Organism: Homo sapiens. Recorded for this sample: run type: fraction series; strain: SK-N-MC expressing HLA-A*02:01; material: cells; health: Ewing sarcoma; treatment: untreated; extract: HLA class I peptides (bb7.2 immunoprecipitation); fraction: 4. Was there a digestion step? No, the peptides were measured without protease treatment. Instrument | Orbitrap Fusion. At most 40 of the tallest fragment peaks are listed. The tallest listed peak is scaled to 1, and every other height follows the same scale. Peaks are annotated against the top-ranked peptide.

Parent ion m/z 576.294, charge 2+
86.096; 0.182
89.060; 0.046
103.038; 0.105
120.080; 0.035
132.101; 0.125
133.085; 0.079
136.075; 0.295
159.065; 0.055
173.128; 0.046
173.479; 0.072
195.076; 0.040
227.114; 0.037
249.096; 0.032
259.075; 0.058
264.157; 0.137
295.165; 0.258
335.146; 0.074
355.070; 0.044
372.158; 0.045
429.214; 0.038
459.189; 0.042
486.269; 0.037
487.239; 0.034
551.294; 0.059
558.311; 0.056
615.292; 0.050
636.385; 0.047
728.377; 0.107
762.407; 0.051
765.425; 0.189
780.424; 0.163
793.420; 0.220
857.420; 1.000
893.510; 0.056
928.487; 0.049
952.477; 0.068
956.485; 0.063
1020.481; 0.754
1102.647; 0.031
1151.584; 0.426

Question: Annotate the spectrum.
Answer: y1 132.101 | y2 295.165 | y6 780.424 | y7 893.510 | b2 259.075 | b3 372.158 | b4 459.189 | b5 615.292 | b6 728.377 | b7 857.420 | b7++ 429.214 | b8 1020.481 | y6-H2O 762.407 | b2-CH4SO 195.076 | b5-CH4SO 551.294 | b7-CH4SO 793.420 | b8-CH4SO 956.485 | int SRIE 486.269 | imm(L/I) 86.096 | imm(Y) 136.075

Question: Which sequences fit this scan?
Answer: [Gln->pyro-Glu]-QM[Oxidation]ISRIEYI 99%

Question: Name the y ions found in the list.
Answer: y1, y2, y6 and y7.